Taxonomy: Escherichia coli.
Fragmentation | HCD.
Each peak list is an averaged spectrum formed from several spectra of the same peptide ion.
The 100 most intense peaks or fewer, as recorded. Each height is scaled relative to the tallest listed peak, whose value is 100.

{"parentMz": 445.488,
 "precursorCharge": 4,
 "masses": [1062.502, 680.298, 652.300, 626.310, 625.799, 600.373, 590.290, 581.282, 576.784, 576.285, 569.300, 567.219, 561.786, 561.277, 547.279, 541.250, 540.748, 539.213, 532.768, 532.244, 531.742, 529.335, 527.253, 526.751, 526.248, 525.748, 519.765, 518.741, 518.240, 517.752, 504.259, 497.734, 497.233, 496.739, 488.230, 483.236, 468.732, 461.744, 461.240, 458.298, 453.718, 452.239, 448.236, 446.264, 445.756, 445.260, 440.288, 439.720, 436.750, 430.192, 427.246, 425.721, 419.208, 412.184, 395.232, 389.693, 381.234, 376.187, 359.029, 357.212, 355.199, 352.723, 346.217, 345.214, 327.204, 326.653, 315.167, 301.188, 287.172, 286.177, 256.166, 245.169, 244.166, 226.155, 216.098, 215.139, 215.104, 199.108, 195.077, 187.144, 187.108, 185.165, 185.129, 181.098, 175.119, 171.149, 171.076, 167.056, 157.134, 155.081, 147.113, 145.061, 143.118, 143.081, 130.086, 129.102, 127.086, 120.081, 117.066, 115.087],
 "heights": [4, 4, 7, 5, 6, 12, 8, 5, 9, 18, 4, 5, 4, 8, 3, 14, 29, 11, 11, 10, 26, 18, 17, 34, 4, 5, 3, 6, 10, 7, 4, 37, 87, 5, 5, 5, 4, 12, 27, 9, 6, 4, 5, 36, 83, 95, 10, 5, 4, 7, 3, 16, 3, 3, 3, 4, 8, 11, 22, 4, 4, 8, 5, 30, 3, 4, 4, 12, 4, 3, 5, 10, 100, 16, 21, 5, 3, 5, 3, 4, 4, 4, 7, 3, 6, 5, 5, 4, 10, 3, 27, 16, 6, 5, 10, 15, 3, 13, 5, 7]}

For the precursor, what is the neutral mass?
1777.923 Da [(m/z − 1.00728) × 4].

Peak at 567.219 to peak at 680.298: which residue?
Here the gap is 113.079, a match for leucine or isoleucine (L/I) with its residue mass of 113.084.

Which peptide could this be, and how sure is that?
SGAVDVIVVDSVAALTPK, carrying a potassium ion in place of a proton (+37.956 Da) at an undetermined site (confidence 99%)

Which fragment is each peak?
147.113 y1 | 244.166 y2 | 345.214 y3 | 458.298 y4 | 529.335 y5 | 600.373 y6 | 145.061 b2 | 216.098 b3 | 315.167 b4 | 567.219 b6 | 680.298 b7 | 129.102 y1-18 | 130.086 y1-17 | 226.155 y2-18 | 327.204 y3-18 | 440.288 y4-18 | 256.166 y5-18(2+) | 117.066 a2 | 287.172 a4 | 652.300 a7 | 286.177 int ALT | 357.212 int AALT | 245.169 y2+i | 346.217 y3+i

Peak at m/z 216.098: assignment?
That's b3 at m/z 216.098, in other words the first 3 residues (SGA), charge 1+.